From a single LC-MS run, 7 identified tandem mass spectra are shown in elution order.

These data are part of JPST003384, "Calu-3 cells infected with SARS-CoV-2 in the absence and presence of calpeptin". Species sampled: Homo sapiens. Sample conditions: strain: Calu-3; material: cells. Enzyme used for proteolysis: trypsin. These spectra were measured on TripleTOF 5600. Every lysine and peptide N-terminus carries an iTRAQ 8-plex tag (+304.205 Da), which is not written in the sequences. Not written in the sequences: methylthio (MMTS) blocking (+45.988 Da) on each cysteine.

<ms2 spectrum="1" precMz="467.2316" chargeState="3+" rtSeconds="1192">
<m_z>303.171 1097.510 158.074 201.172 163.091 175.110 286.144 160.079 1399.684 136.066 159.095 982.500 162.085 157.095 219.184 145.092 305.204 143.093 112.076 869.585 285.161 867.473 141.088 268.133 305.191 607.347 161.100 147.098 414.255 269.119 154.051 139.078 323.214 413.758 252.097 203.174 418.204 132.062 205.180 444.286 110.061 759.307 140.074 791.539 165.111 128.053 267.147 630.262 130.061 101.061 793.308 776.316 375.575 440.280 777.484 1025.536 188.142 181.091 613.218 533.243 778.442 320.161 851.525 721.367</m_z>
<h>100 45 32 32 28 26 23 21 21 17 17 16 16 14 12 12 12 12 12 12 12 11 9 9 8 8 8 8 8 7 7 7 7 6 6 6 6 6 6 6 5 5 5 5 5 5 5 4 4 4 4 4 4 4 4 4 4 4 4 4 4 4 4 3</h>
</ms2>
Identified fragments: 418.204 (y(3)), 776.316 (y(6)), 867.473 (b(4)), 982.500 (b(5)), 1097.510 (b(6)), 607.347 (b(2)-NH3), 440.280 (a(1)), 1399.684 (parent)
Best candidate: YRQDDDQR
Assignment confidence: probable, 90%
Bonds covered: 4 of 7
Protein match: Staphylococcal nuclease domain-containing protein 1 (SND1, Q7KZF4)
Neutral mass: 1398.673 Da

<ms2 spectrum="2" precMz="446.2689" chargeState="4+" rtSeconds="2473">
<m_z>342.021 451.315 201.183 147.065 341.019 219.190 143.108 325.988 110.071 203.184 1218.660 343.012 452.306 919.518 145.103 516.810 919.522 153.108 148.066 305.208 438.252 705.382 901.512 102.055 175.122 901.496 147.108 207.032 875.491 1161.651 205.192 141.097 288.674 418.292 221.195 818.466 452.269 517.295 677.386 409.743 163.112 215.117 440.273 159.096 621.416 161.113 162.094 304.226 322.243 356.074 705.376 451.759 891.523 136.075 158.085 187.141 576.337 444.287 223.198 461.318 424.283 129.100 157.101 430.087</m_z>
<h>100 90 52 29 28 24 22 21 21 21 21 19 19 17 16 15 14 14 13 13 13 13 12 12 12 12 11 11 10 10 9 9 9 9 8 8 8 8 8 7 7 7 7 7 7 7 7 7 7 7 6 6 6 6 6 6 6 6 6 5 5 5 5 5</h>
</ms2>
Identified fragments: 451.315 (y(1)), 621.416 (y(3)), 461.318 (b(1)), 576.337 (b(2)), 288.674 (b(2)^2), 705.382 (b(3)), 818.466 (b(4)), 409.743 (b(4)^2), 919.518 (b(5)), 516.810 (b(6)^2), 1161.651 (b(7)), 1218.660 (b(8)), 901.512 (b(5)-H2O), 677.386 (a(3)), 891.523 (a(5)), 102.055 (imm. E)
Best candidate: RDELTLEGIK
Assignment confidence: secure, 99%
Bonds covered: 9 of 9
Protein match: Eukaryotic initiation factor 4A-III (EIF4A3, P38919)
Neutral mass: 1781.046 Da

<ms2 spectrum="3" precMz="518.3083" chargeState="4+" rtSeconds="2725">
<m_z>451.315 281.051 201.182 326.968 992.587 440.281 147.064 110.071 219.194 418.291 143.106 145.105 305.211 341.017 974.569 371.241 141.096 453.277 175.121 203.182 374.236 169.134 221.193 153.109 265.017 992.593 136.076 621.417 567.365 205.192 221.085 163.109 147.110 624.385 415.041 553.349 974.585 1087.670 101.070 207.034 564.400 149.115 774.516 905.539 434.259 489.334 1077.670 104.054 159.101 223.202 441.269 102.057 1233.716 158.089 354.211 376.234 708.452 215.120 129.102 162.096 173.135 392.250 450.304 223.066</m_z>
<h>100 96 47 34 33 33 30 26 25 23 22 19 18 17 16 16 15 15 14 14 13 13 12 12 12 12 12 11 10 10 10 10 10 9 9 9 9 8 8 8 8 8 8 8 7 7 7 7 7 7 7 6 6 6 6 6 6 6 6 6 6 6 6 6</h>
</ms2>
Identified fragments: 451.315 (y(1)), 564.400 (y(2)), 621.417 (y(3)), 708.452 (y(4)), 774.516 (b(4)), 905.539 (b(5)), 453.277 (b(5)^2), 992.587 (b(6)), 553.349 (b(7)^2), 1233.716 (b(8)), 974.569 (b(6)-H2O), 1087.670 (b(7)-H2O), 101.070 (imm. Q), 104.054 (imm. M), 305.211 (intact tag)
Best candidate: RLTVMSLQESGLK
Assignment confidence: secure, 99%
Bonds covered: 9 of 12
Protein match: Filamin-B (FLNB, O75369)
Neutral mass: 2069.204 Da

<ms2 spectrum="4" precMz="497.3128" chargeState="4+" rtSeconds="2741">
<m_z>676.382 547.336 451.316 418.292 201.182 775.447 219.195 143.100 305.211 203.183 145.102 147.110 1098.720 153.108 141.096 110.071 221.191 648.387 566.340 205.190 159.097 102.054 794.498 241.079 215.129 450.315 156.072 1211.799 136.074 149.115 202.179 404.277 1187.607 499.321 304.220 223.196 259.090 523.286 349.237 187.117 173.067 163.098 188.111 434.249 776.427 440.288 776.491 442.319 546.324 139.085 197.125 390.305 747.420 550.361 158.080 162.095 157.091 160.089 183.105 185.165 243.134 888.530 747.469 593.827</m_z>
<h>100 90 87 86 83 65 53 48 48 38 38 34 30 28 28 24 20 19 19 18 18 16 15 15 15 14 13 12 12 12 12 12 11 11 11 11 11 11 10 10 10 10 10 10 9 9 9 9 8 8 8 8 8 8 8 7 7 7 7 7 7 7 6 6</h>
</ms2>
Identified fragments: 451.316 (y(1)), 442.319 (y(2)^2), 1098.720 (y(4)), 1211.799 (y(5)), 418.292 (b(1)), 547.336 (b(2)), 676.382 (b(3)), 775.447 (b(4)), 888.530 (b(5)), 390.305 (a(1)), 648.387 (a(3)), 102.054 (imm. E), 305.211 (intact tag)
Best candidate: LEEVLTNKK
Assignment confidence: secure, 99%
Bonds covered: 7 of 8
Protein match: Glutathione S-transferase omega-1 (GSTO1, P78417)
Neutral mass: 1985.222 Da

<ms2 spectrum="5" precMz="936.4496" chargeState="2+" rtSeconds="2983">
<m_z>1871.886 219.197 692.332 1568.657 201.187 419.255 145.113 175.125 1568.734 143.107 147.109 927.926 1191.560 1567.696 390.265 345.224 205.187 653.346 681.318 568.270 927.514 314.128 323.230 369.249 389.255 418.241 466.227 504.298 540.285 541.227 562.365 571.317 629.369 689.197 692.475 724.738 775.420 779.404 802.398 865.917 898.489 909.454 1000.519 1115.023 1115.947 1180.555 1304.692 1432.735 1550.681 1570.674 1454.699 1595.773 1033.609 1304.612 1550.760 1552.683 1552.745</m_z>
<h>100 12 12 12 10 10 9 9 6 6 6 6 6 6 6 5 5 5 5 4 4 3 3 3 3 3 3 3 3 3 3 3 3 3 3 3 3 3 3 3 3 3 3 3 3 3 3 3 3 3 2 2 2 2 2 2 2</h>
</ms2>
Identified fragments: 389.255 (y(3)), 692.332 (y(6)), 1191.560 (y(10)), 419.255 (b(1)), 1180.555 (b(7)), 653.346 (a(3)), 927.926 (parent-NH3^2), 1871.886 (parent)
Best candidate: NCLTNFHGMDLTR
Assignment confidence: probable, 90%
Bonds covered: 4 of 12
Protein match: Small ribosomal subunit protein eS1 (RPS3A, P61247)
Neutral mass: 1870.885 Da

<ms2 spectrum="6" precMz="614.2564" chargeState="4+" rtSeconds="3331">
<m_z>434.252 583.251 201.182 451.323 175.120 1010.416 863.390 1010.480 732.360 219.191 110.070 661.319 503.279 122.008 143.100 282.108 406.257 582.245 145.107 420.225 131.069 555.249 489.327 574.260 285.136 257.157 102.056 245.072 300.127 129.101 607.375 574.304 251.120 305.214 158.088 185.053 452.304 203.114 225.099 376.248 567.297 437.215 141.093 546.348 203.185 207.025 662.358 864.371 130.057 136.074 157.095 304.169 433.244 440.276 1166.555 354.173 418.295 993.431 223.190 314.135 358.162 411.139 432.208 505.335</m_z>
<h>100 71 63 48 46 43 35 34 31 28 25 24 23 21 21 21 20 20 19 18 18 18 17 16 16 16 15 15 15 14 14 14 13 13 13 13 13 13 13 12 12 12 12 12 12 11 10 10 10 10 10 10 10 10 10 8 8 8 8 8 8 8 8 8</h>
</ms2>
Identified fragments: 175.120 (y(1)), 437.215 (y(3)), 661.319 (y(5)), 732.360 (y(6)), 863.390 (y(7)), 1166.555 (y(10)), 432.208 (y(12)^3), 434.252 (b(1)), 583.251 (b(2)), 358.162 (y(6)-NH3^2), 993.431 (y(8)-NH3), 864.371 (b(5)-H2O), 406.257 (a(1)), 555.249 (a(2)), 304.169 (internal GVF), 102.056 (imm. E), 110.070 (imm. H), 305.214 (intact tag)
Best candidate: ECPSDECGAGVFMASHFDR
Assignment confidence: probable, 90%
Bonds covered: 9 of 18
Protein match: Ubiquitin-ribosomal protein eS31 fusion protein (RPS27A, P62979)
Neutral mass: 2452.996 Da

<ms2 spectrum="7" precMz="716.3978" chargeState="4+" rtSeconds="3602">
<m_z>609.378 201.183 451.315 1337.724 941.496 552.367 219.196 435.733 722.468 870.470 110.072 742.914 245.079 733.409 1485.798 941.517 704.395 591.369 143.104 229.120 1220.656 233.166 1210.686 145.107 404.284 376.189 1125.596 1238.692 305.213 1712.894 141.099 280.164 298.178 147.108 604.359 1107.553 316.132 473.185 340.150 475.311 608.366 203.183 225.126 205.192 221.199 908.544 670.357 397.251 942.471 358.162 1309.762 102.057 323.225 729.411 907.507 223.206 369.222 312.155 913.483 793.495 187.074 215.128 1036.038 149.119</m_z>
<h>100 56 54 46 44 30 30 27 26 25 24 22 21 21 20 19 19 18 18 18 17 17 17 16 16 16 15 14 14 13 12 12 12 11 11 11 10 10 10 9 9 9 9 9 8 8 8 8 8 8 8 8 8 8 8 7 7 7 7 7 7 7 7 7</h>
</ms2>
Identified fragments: 451.315 (y(1)), 552.367 (y(2)), 609.378 (y(3)), 722.468 (y(4)), 793.495 (y(5)), 397.251 (y(5)^2), 908.544 (y(6)), 404.284 (b(1)), 475.311 (b(2)), 604.359 (b(3)), 733.409 (b(4)), 870.470 (b(5)), 435.733 (b(5)^2), 941.496 (b(6)), 1125.596 (b(8)), 1238.692 (b(9)), 1337.724 (b(10)), 742.914 (b(11)^2), 1712.894 (b(13)), 591.369 (y(3)-H2O), 1107.553 (b(8)-H2O), 1220.656 (b(9)-H2O), 340.150 (internal IDE-H2O), 358.162 (internal IDE), 473.185 (internal DEID), 110.072 (imm. H), 305.213 (intact tag)
Best candidate: VAEEHAPSIVFIDEIDAIGTK
Assignment confidence: secure, 99%
Bonds covered: 17 of 20
Protein match: 26S proteasome regulatory subunit 4 (PSMC1, P62191)
Neutral mass: 2861.562 Da